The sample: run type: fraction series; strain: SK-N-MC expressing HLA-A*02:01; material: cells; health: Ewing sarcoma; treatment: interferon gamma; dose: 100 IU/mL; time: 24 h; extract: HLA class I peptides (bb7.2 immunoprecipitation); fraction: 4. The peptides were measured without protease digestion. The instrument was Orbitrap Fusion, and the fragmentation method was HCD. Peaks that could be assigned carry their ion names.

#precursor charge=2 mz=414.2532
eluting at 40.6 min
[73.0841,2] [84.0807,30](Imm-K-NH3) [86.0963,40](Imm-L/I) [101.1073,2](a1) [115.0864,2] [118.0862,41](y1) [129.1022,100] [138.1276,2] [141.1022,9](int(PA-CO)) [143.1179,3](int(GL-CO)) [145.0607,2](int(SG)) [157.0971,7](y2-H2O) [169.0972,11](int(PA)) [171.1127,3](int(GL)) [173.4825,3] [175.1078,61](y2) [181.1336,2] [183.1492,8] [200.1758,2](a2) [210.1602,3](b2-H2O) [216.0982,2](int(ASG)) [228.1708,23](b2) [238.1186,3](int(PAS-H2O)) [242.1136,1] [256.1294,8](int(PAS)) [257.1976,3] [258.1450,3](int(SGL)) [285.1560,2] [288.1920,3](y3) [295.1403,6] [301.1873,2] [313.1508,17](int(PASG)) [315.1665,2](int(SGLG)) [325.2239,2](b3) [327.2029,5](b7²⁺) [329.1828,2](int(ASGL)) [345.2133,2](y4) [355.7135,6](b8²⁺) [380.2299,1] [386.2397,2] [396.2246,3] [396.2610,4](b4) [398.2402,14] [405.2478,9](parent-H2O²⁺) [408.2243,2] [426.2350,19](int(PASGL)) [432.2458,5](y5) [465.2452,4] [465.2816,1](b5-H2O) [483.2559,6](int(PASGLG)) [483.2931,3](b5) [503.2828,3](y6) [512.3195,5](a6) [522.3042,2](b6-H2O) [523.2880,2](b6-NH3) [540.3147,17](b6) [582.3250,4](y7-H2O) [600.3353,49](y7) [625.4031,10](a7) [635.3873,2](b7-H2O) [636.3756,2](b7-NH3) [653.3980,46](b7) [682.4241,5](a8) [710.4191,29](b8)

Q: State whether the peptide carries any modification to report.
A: None to report.

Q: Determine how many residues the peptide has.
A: A total of 9 residues.

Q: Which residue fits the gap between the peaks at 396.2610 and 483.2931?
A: The spacing of 87.0321 matches serine (S), whose residue mass is 87.0320.

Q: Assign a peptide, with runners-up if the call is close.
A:
1) KVPASGLGV (99%)

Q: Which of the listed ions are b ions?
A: b2, b3, b4, b5, b6, b7 and b8.

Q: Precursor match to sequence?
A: Using the theoretical m/z of 414.2529, one obtains an error of +0.7 ppm.

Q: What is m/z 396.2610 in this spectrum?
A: Ion: b4. m/z: 396.2610. Corresponds to the first 4 residues (KVPA), charge 1+.

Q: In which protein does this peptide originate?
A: Ankyrin repeat domain-containing protein 27 (ANKRD27, Q96NW4), residues 729 to 737.